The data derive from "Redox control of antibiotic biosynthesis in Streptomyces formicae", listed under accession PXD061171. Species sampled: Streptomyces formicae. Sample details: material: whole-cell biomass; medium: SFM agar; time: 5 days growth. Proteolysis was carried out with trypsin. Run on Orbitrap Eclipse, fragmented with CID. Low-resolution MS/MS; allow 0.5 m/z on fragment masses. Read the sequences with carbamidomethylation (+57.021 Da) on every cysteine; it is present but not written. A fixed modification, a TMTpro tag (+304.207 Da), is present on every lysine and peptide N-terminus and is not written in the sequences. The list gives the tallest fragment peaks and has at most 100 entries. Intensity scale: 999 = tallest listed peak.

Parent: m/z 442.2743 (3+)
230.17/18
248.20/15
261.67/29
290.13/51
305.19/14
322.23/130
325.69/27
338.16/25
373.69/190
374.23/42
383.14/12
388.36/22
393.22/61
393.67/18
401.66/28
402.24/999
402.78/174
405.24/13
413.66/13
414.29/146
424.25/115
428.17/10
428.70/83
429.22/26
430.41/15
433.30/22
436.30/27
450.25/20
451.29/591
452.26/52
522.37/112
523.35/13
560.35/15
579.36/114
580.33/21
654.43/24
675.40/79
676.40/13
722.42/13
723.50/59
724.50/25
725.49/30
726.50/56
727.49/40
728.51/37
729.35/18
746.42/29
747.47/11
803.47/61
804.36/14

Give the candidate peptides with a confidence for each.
{"ALADAGAK": "99%"}

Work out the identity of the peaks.
261.67 → y2(2+)
325.69 → y4(2+)
338.16 → b4(2+)
373.69 → b5(2+)
393.22 → b6-H2O(2+)
402.24 → b6(2+)
428.70 → b7-H2O(2+)
433.30 → y1-H2O
451.29 → y1
452.26 → y1 M+1
522.37 → y2
523.35 → y2 M+1
579.36 → y3
580.33 → y3 M+1
675.40 → b4
676.40 → b4 M+1
746.42 → b5
747.47 → b5 M+1
803.47 → b6
804.36 → b6 M+1

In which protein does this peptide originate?
Phosphoglycerate kinase (pgk, A0A291Q5S5), residues 47 to 54.

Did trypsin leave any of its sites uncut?
Missed cleavages: none.

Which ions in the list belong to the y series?
y1, y2, y3 and y4.